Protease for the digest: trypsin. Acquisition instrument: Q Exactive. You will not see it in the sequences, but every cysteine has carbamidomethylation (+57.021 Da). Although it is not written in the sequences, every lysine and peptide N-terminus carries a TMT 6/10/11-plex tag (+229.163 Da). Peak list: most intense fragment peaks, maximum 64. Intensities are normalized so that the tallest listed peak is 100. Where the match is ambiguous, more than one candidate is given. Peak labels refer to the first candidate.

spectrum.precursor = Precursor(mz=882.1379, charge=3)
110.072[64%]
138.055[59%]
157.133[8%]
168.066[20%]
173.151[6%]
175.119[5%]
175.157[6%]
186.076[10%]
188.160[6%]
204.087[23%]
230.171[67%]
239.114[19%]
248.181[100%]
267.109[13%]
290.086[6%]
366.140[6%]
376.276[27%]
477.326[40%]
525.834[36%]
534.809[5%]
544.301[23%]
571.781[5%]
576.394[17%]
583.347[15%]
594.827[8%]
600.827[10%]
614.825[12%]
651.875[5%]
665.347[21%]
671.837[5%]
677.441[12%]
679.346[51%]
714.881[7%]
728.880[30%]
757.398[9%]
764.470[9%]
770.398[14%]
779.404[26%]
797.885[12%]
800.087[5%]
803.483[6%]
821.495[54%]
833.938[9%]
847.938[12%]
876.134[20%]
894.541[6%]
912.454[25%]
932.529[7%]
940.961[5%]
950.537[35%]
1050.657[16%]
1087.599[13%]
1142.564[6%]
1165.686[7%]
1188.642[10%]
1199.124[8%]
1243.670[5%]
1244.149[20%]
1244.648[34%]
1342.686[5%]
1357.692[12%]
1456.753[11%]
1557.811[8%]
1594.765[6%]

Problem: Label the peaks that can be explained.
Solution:
110.072  immonium H
230.171  tag ion
239.114  internal TH
267.109  internal HE
376.276  y1
477.326  y2
534.809  b6++
544.301  y8++
576.394  y3
594.827  y9++
614.825  b7++
677.441  y4
679.346  b8++
728.880  b9++
764.470  y5
770.398  b10-H2O++
779.404  b10++
803.483  y6-H2O
821.495  y6
847.938  b11++
876.134  prec-H2O+++
912.454  b12++
932.529  y7-H2O
940.961  b13++
950.537  y7
1087.599  y8
1188.642  y9
1357.692  b8
1456.753  b9
1557.811  b10

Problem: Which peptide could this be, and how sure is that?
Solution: SKGSYSCEVTHEGSTVTK 99%

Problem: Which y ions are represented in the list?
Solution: y1, y2, y3, y4, y5, y6, y7, y8 and y9.

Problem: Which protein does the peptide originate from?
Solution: Ig-like domain-containing protein (A5PK72), residues 211 to 228 (shared; other genes: 10).

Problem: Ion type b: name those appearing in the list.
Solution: b6, b7, b8, b9, b10, b11, b12 and b13.